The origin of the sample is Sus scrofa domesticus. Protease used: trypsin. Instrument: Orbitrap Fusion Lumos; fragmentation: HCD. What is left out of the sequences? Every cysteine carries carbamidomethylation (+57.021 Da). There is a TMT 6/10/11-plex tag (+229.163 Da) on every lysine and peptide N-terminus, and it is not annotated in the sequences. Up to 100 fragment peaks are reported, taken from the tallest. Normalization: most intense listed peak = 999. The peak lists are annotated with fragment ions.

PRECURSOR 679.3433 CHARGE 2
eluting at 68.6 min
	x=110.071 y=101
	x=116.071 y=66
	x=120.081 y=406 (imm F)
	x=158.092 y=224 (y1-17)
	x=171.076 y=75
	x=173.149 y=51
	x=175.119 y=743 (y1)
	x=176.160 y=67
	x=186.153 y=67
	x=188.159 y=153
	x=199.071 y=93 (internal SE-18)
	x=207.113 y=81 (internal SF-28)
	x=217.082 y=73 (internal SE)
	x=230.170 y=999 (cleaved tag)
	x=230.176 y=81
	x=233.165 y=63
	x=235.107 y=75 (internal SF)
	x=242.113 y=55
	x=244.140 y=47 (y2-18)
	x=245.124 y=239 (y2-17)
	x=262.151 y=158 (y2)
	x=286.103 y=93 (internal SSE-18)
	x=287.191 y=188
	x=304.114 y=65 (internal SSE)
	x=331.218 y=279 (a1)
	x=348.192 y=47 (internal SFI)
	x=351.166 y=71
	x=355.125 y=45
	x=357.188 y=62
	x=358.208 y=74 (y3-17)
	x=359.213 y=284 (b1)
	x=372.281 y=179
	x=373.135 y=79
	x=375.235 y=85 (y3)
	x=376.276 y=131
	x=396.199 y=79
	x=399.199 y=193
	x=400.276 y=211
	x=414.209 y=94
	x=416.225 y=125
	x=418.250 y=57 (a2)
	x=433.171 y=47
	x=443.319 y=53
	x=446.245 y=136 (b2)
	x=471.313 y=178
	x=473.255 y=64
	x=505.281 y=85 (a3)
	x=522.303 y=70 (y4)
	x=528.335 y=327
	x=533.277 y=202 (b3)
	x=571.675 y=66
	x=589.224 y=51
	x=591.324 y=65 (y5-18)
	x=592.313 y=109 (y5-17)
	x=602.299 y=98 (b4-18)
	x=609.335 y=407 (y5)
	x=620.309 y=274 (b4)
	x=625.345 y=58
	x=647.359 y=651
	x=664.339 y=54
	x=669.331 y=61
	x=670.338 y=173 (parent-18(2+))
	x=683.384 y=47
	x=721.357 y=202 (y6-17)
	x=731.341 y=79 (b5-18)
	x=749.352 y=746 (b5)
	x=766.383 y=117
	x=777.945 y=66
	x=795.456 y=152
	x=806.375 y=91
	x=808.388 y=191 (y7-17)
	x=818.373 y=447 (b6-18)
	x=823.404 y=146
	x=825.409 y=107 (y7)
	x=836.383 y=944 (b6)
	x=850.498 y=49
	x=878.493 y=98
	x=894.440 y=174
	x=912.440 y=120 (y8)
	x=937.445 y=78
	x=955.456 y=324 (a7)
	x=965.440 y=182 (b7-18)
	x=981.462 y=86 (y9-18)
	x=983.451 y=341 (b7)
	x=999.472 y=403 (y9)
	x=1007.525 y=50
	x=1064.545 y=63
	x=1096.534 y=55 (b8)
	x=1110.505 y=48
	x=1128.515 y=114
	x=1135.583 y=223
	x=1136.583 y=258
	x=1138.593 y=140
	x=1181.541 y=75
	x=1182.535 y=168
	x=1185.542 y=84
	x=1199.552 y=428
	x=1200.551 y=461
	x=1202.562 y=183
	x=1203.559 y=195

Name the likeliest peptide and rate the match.
1. ESSSESFISR: 99%

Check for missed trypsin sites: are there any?
None were missed.

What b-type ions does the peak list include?
b1, b2, b3, b4, b5, b6, b7 and b8.

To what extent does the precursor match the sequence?
The calculated m/z comes out at 679.3435, for an error of -0.3 ppm.

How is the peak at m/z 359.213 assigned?
The signal at m/z 359.213 corresponds to b1, namely the first residue (E), charge 1+.